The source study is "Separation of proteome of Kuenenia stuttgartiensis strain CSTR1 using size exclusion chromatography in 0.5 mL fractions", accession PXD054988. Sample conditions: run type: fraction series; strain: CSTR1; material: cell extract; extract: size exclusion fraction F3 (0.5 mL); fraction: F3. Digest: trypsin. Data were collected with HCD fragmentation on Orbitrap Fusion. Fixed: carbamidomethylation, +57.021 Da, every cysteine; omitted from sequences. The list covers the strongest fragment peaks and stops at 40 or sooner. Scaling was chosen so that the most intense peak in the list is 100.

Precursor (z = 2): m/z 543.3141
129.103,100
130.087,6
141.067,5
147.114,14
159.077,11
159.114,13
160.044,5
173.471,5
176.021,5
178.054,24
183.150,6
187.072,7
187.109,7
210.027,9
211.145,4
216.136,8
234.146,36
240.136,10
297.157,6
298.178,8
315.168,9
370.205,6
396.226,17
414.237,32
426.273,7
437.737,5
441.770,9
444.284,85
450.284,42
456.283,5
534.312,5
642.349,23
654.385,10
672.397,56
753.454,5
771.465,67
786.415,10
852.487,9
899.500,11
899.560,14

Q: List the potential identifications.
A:
1. GEKVEVPLSK [99%]

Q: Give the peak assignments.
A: y1 +K at 147.114; y2 +S at 234.146; y4 +PL at 444.284; y6 +EV at 672.397; y7 +V at 771.465; y8 +K at 899.560; y8^2 at 450.284; b2 +GE at 187.072; b3 +K at 315.168; b4 +V at 414.237; b6 +EV at 642.349; b7^2 +P at 370.205; b8 +L at 852.487; y1-H2O at 129.103; y1-NH3 at 130.087; y2-H2O at 216.136; y4-H2O at 426.273; y6-H2O at 654.385; y7-H2O at 753.454; y8-NH3^2 at 441.770; b3-H2O at 297.157; b4-H2O at 396.226; a2 at 159.077; precursor-H2O^2 at 534.312; internal-PL-CO at 183.150; internal-PL at 211.145; internal-PLS at 298.178; internal-KVEV at 456.283

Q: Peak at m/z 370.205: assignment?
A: m/z 370.205 is identified as b7^2, representing the first 7 residues (GEKVEVP), charge 2+.